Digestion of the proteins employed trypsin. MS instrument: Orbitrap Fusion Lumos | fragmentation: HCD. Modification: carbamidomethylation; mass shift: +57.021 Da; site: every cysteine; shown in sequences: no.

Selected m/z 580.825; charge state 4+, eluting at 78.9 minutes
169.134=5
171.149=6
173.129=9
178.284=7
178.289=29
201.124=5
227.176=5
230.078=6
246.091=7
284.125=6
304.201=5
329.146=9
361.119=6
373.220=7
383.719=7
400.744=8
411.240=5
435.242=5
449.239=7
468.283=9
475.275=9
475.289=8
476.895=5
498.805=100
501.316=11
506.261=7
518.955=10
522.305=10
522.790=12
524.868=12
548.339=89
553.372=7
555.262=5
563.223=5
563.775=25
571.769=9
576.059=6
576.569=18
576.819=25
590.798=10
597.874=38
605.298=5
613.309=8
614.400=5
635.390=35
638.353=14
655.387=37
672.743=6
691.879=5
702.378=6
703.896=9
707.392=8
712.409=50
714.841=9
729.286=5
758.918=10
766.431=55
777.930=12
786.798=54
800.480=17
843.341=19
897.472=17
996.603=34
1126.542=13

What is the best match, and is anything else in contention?
SLAHLLMMNDVVPVWLKPTR (prob. 99%)

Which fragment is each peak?
373.22	y3
501.32	y4
614.40	y5
800.48	y6
400.74	y6^2
996.60	y8
498.81	y8^2
548.34	y9^2
597.87	y10^2
655.39	y11^2
712.41	y12^2
475.28	y12^3
777.93	y13^2
518.96	y13^3
707.39	y18^3
201.12	b2
522.31	b5
635.39	b6
766.43	b7
383.72	b7^2
897.47	b8
449.24	b8^2
506.26	b9^2
1126.54	b10
563.78	b10^2
613.31	b11^2
703.90	y12-NH3^2
555.26	b10-NH3^2
173.13	a2
576.57	parent-NH3^4
227.18	internal LL
230.08	internal ND
246.09	internal MN
329.15	internal NDV
361.12	internal MND
576.82	parent-NH3^4 isotope